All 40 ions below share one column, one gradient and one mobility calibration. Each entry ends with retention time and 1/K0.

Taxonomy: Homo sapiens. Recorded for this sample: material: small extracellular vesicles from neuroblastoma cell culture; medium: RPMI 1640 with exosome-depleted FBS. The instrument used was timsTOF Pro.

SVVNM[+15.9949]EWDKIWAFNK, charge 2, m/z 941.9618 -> 1/K0 1.117, RT 42.6 min
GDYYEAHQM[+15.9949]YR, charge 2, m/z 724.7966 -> 1/K0 0.985, RT 11.5 min
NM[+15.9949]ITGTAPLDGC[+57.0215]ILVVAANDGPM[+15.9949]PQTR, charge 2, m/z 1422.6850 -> 1/K0 1.381, RT 43.3 min
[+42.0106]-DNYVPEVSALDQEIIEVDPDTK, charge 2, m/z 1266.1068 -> 1/K0 1.290, RT 55.8 min
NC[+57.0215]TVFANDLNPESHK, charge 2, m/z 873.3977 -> 1/K0 1.121, RT 23.4 min
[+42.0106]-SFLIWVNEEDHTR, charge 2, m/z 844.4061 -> 1/K0 1.103, RT 45.9 min
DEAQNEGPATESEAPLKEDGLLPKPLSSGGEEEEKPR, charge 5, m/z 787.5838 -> 1/K0 1.058, RT 31.1 min
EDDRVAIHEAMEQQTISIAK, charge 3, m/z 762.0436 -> 1/K0 0.923, RT 28.0 min
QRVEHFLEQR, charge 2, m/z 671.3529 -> 1/K0 0.968, RT 12.6 min
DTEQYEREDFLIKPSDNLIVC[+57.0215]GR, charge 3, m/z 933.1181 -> 1/K0 1.015, RT 37.9 min
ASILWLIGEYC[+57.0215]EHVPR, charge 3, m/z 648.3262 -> 1/K0 0.896, RT 50.2 min
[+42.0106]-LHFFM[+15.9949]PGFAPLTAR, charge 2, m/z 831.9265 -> 1/K0 1.091, RT 49.7 min
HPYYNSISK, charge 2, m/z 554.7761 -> 1/K0 0.877, RT 10.4 min
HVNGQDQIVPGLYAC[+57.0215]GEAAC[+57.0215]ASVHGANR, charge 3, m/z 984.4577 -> 1/K0 1.192, RT 29.3 min
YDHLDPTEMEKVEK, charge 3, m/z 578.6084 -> 1/K0 0.876, RT 21.3 min
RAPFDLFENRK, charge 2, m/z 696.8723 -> 1/K0 0.987, RT 25.6 min
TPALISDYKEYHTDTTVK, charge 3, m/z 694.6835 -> 1/K0 0.930, RT 23.7 min
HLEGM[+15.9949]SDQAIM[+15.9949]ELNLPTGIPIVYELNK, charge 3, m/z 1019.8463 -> 1/K0 1.046, RT 51.0 min
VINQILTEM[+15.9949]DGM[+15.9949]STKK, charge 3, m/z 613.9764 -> 1/K0 0.870, RT 19.2 min
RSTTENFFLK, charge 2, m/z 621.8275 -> 1/K0 0.934, RT 22.3 min
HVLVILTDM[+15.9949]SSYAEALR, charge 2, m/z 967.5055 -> 1/K0 1.190, RT 38.0 min
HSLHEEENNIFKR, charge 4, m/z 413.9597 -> 1/K0 0.764, RT 13.9 min
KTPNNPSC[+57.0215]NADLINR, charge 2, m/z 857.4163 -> 1/K0 1.047, RT 14.4 min
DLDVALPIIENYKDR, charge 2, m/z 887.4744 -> 1/K0 1.218, RT 44.2 min
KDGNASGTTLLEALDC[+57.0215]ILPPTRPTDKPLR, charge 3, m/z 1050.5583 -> 1/K0 1.069, RT 46.5 min
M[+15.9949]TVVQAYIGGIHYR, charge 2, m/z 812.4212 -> 1/K0 1.117, RT 31.4 min
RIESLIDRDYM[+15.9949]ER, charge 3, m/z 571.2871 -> 1/K0 0.861, RT 19.9 min
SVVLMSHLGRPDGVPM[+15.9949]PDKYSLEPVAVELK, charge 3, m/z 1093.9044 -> 1/K0 1.097, RT 39.4 min
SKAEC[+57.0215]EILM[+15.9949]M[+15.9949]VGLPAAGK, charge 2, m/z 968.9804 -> 1/K0 1.145, RT 33.3 min
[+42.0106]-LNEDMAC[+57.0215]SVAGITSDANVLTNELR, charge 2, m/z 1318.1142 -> 1/K0 1.350, RT 54.3 min
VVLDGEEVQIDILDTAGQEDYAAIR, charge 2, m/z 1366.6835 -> 1/K0 1.369, RT 51.5 min
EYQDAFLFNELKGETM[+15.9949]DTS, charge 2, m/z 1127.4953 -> 1/K0 1.219, RT 44.7 min
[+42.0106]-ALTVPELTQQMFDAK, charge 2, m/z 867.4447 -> 1/K0 1.144, RT 51.4 min
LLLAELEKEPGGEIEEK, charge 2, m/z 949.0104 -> 1/K0 1.203, RT 34.6 min
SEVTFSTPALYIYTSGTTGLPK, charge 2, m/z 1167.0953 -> 1/K0 1.266, RT 49.1 min
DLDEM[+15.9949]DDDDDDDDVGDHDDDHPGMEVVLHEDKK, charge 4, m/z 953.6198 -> 1/K0 0.934, RT 24.3 min
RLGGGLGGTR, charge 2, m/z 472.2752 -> 1/K0 0.823, RT 9.9 min
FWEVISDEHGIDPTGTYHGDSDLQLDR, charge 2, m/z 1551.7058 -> 1/K0 1.375, RT 39.8 min
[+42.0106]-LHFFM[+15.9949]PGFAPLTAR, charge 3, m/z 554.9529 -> 1/K0 0.873, RT 49.8 min
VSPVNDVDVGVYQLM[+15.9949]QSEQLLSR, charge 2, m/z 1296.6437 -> 1/K0 1.316, RT 49.6 min